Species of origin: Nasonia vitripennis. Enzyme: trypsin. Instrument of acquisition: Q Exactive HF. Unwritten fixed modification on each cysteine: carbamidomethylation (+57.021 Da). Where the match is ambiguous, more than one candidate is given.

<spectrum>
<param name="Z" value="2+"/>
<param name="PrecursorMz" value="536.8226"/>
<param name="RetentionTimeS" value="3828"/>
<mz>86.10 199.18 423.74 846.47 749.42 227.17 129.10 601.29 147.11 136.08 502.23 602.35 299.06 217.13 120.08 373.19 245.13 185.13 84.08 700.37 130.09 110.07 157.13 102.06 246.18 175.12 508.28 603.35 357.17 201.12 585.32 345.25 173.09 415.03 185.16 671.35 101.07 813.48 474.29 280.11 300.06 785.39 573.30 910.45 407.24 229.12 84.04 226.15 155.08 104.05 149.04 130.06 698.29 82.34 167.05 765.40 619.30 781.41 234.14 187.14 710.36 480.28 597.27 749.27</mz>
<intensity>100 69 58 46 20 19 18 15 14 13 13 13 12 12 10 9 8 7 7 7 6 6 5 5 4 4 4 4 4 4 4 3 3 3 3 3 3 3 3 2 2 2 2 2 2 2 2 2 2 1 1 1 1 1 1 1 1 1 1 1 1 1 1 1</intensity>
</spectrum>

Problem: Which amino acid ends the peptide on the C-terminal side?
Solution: Lysine, i.e. K.

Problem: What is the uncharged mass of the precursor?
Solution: M = (m/z − 1.00728) × 2 = 1071.631 Da.

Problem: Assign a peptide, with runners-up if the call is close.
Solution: IIPFQEVVK
Confidence: high
Also possible: none close

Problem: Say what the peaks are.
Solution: E-H2O immonium 84.04, K-NH3 immonium 84.08, L/I immonium 86.10, Q immonium 101.07, E immonium 102.06, F immonium 120.08, y1-H2O 129.10, y1-NH3 130.09, y1 147.11, a2 199.18, internal-EV-CO 201.12, internal-PF-CO 217.13, b2 227.17, internal-EV 229.12, internal-PF 245.13, y2 246.18, y3 345.25, internal-QEV 357.17, internal-PFQ 373.19, y7++ 423.74, y4 474.29, y8++ 480.28, internal-PFQE 502.23, y5-NH3 585.32, internal-PFQEV 601.29, internal-PFQEVV 700.37, y6 749.42, y7 846.47

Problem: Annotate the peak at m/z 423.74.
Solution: The ion at m/z 423.74 is y7++, corresponding to the last 7 residues (PFQEVVK), charge 2+.

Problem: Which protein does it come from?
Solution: long-chain-fatty-acid--CoA ligase (100117877, A0A7M7H4A5), residues 253 to 261.

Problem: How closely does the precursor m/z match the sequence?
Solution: Since the calculated m/z is 536.8237, the error works out to -2.0 ppm.

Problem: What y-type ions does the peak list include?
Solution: y1, y2, y3, y4, y6, y7 and y8.